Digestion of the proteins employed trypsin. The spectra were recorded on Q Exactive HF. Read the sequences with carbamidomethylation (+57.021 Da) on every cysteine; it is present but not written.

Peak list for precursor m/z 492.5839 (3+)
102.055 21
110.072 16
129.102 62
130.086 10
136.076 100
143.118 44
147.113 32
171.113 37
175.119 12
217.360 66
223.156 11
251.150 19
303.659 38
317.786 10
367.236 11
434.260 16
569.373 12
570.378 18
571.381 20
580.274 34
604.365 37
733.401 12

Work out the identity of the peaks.
102.055: imm. E, 110.072: imm. H, 129.102: y1-H2O, 130.086: y1-NH3, 136.076: imm. Y, 143.118: internal GI-CO, 147.113: y1, 171.113: internal GI, 223.156: a2, 251.150: b2, 434.260: y4, 580.274: b5, 604.365: y6, 733.401: y7

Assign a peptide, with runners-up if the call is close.
HLAEEYEGISSIK
Confidence: 0.99